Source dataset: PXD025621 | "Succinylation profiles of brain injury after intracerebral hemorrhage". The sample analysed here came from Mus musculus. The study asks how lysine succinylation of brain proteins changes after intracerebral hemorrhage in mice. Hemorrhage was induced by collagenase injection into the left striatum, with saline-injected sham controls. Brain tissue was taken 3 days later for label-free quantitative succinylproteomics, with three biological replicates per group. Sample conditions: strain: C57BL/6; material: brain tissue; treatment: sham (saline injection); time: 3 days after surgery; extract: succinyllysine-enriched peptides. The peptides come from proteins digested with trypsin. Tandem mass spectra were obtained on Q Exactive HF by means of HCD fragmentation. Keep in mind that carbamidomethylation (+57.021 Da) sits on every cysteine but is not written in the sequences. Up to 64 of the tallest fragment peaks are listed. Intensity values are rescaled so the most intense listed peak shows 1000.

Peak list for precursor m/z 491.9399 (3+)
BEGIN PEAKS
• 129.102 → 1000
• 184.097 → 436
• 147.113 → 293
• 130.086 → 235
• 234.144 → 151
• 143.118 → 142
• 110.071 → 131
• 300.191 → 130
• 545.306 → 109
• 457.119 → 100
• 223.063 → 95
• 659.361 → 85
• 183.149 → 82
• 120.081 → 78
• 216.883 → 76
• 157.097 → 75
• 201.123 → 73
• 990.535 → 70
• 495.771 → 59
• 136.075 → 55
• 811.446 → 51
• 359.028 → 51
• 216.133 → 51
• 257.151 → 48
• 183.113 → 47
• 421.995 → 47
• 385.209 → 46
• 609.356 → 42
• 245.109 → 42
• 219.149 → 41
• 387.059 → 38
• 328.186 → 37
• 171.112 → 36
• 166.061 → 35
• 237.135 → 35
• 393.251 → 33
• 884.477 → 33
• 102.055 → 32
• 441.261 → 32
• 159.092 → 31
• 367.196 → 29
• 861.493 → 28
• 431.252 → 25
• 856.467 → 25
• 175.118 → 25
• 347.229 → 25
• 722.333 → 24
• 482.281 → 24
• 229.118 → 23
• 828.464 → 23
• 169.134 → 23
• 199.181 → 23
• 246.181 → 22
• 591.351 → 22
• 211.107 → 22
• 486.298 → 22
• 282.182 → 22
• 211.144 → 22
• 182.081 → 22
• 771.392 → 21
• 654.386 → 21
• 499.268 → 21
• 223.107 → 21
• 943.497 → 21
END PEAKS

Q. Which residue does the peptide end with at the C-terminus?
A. K, that is, lysine.

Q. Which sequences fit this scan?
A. GVK[Succinyl]VENRPFLSK
Probability: 0.99

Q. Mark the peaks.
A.
- 129.102: a2
- 147.113: y1
- 130.086: y1-NH3
- 234.144: y2
- 300.191: int(VK[Succinyl]-CO)
- 545.306: y9++
- 659.361: y10++
- 120.081: F immonium
- 157.097: b2
- 201.123: int(LS)
- 990.535: y8
- 495.771: y8++
- 216.133: y2-H2O
- 183.113: int(LS-H2O)
- 385.209: b3
- 328.186: int(VK[Succinyl])
- 102.055: E immonium
- 367.196: b3-H2O
- 861.493: y7
- 431.252: y7++
- 347.229: y3
- 229.118: int(VE)
- 591.351: y5
- 211.107: int(VE-H2O)

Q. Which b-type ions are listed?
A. b2 and b3.

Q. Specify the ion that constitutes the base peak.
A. The peak at m/z 129.102 belongs to a2, i.e. the first 2 residues (GV), charge 1+, minus CO.